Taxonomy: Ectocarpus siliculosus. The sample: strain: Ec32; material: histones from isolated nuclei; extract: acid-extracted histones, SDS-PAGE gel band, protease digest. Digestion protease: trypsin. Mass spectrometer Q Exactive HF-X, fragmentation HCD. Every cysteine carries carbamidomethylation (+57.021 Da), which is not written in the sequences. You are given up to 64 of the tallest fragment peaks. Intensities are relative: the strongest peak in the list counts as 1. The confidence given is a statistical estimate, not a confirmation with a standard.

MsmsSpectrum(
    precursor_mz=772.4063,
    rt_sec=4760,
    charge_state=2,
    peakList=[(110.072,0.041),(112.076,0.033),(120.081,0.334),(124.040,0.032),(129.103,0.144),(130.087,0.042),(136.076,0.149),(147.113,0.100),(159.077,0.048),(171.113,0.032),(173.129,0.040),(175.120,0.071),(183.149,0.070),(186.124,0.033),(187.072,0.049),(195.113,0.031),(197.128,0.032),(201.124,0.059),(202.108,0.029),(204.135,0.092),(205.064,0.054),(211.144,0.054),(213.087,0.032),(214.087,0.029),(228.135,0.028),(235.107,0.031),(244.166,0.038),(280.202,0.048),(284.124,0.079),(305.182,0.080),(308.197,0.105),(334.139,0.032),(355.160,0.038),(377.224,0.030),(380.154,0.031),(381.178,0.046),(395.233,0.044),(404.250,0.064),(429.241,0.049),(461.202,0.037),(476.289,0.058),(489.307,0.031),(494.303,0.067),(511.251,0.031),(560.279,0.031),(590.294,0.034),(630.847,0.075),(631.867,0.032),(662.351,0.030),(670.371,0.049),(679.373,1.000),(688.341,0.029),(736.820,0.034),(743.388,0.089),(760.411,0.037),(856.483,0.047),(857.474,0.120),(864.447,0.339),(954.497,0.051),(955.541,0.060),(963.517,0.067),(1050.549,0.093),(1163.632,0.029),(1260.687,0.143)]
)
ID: DAPPLSVPTFDVTGK (very high, 99%)
Elemental formula: C70H110N16O23
Calculated mass: 1542.7930 Da
Share of listed intensity explained: 67%
Cleavages seen: 10 of 14
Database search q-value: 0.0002
Neutral mass: 1542.798 Da
Residues the ladder does not order: D1-A2, P8-D11
Marked peaks: 679.37 -> y13^2; 864.45 -> y8; 120.08 -> F immonium; 129.10 -> y1-H2O; 1260.69 -> y12; 308.20 -> int. PPL; 147.11 -> y1; 1050.55 -> y10; 204.14 -> y2; 305.18 -> y3; 284.12 -> b3; 630.85 -> y12^2; 183.15 -> int. PL-CO; 963.52 -> y9; 404.25 -> y4; 201.12 -> int. LS; 211.14 -> int. PL; 187.07 -> b2; 670.37 -> y13-H2O^2; 159.08 -> a2; 381.18 -> b4; 130.09 -> y1-NH3; 173.13 -> int. LS-CO; 461.20 -> int. PTFD; 186.12 -> y2-H2O; 197.13 -> int. VP; 195.11 -> int. PP; 662.35 -> b7-H2O; 1163.63 -> y11